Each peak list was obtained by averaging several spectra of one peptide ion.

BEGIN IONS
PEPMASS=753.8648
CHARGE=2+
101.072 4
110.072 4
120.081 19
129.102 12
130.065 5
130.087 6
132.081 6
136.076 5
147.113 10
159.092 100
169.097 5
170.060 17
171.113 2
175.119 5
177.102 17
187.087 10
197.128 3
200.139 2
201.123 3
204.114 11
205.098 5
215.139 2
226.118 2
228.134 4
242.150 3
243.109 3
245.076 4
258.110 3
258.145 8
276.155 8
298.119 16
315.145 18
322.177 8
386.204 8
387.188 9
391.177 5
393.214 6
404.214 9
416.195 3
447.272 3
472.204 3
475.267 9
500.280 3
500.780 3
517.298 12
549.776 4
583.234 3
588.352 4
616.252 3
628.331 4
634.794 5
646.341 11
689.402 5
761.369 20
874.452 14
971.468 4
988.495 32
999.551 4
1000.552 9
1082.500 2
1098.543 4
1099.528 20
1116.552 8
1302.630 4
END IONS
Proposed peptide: GFWQNLDELQEK (0.99)
PTMs: none | Monoisotopic mass: 1505.7151 Da | Matched intensity: 72% | Bonds covered: 10 of 11 | Protein match: Glycerol kinase (glpK, P0A6F3) | Order not fixed by the main ion series: G1-F2
Ion assignments: 147.11 y1, 276.16 y2, 404.21 y3, 517.30 y4, 646.34 y5, 761.37 y6, 874.45 y7, 988.50 y8, 1116.55 y9, 1302.63 y10, 205.10 b2, 391.18 b3, 129.10 y1-H2O, 130.09 y1-NH3, 258.15 y2-H2O, 386.20 y3-H2O, 387.19 y3-NH3, 628.33 y5-H2O, 971.47 y8-NH3, 1098.54 y9-H2O, 1099.53 y9-NH3, 549.78 y9-H2O++, 187.09 b2-H2O, 616.25 b5-NH3, 177.10 a2, 200.14 internal-NL-CO, 228.13 internal-NL, 242.15 internal-LQ, 243.11 internal-QN, 245.08 internal-DE, 258.11 internal-QE, 315.15 internal-WQ, 472.20 internal-NLDE, 101.07 imm(Q), 120.08 imm(F), 159.09 imm(W)

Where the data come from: Sample source (organism): Escherichia coli. Note that fragmentation was by HCD.